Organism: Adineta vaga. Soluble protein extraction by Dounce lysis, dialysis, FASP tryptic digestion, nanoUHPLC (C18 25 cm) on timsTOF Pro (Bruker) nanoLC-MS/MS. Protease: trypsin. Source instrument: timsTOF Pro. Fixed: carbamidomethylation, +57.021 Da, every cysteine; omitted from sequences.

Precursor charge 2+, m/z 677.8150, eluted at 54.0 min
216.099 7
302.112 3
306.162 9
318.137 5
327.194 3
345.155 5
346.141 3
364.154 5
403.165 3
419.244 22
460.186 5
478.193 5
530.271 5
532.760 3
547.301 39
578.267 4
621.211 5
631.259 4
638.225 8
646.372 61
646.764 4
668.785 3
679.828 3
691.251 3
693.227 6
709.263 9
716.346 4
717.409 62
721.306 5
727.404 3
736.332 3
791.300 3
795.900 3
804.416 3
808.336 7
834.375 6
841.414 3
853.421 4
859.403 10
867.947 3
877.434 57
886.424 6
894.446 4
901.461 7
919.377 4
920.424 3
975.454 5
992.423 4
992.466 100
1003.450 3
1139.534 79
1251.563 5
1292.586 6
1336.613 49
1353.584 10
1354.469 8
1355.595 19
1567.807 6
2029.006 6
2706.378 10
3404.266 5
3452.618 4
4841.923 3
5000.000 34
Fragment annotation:
216.10  b2
306.16  y2
345.16  b3-H2O
346.14  b3-NH3
364.15  TFD internal
419.24  y3
460.19  b4-H2O
478.19  b4
530.27  y4-NH3
547.30  y4
638.23  b5
646.37  y5
691.25  b6-H2O
709.26  b6
717.41  y6
791.30  b7-NH3
808.34  b7
877.43  y7
992.47  y8
1139.53  y9
Ranking:
  NTFDCAVQIMR	0.99
Formula: C56H91N17O18S2; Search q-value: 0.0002; Order not fixed by the main ion series: N1-T2, M10-R11